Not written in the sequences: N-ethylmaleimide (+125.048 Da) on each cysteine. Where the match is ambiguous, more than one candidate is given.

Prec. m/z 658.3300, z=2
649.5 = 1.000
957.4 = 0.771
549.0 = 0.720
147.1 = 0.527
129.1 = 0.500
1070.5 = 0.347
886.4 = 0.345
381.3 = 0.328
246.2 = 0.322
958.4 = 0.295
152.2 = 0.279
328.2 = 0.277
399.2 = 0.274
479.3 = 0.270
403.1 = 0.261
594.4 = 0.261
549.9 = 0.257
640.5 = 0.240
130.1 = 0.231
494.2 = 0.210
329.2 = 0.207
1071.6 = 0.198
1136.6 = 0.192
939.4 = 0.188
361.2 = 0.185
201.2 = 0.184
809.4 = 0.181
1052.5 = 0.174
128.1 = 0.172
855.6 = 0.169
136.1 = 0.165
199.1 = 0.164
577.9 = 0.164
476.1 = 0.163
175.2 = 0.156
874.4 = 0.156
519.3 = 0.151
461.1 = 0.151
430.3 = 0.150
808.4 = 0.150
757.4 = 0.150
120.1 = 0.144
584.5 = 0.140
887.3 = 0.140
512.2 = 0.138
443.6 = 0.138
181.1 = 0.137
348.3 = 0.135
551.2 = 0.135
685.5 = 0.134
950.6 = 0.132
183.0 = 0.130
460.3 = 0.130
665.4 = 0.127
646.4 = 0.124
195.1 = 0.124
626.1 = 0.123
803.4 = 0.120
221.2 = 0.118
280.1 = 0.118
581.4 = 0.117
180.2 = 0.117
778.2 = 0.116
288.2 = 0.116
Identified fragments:
  147.1 y1
  246.2 y2
  430.3 y4
  950.6 y8
  1136.6 y10
  180.2 b1
  479.3 b4
  594.4 b5
  757.4 b6
  886.4 b7
  957.4 b8
  1070.5 b9
  129.1 y1-H2O
  939.4 b8-H2O
  1052.5 b9-H2O
  152.2 a1
  649.5 p-H2O++
  136.1 immonium Y
  887.3 b7 isotope
  958.4 b8 isotope
  1071.6 b9 isotope
Sequence: [Acetyl]-HGEIDYEAIVK
Match confidence: 0.85
Chemical formula: C59H90N14O20
Monoisotopic mass: 1314.6456 Da
Mass error: -0.1 ppm
From protein: 26S proteasome regulatory subunit 10B (PSMC6, P62333)
Precursor neutral mass: 1314.645 Da
Order not shown by the fragments: G2-E3

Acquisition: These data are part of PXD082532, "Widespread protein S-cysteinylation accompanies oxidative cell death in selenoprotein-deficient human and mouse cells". Species in the dataset: Homo sapiens and Mus musculus. In situ TCA precipitation, lysis with NEM thiol blocking, acetone re-precipitation, in-gel trypsin digestion; C18 nanoLC 130-min gradient, Orbitrap Fusion Lumos with FAIMS (-40/-55/-70 V), DDA with HCD and ion-trap MS2. Sample details: extract: in-gel tryptic digest. The enzyme used for digestion was trypsin. Spectra were recorded on Orbitrap Fusion Lumos using HCD fragmentation. Fragment m/z values are accurate only to about 0.5.